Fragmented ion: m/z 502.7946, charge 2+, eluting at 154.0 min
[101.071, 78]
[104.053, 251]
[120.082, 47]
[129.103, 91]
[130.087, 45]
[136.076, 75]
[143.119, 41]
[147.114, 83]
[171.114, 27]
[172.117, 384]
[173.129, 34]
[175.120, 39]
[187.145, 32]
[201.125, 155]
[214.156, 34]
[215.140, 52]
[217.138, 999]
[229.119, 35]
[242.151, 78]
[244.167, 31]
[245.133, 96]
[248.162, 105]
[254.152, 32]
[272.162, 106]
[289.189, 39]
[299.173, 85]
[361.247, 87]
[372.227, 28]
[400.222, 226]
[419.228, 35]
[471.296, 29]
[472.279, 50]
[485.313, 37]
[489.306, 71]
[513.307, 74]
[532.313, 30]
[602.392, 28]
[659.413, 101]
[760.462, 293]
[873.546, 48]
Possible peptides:
#1 MITGIQITK [secure, 99%]
Mods: none; Calculated monoisotopic mass: 1003.5736 Da; Error: +1.0 ppm; Matched intensity: 75%; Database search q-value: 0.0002; Order taken from the database: none
Marked peaks:
a(2): 217.138
y(7): 760.462
imm M: 104.053
int(TGIQ): 400.222
int(ITG): 272.162
y(2): 248.162
y(6): 659.413
b(2): 245.133
y(1)-H2O: 129.103
y(3): 361.247
int(GIQ): 299.173
y(1): 147.114
imm Q: 101.071
int(IQ): 242.151
y(4): 489.306
int(IT): 215.140
y(4)-NH3: 472.279
y(8): 873.546
y(1)-NH3: 130.087
int(GI-CO): 143.119
int(IQ-CO): 214.156
int(ITG-H2O): 254.152
int(IT-CO): 187.145
y(4)-H2O: 471.296
y(5): 602.392
int(GI): 171.114

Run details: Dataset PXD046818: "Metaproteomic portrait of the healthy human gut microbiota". Conditions of this sample: organism: human gut metagenome; material: feces; clinical group: healthy. The protease here was trypsin. Spectra were acquired by HCD fragmentation; the instrument was orbitrap.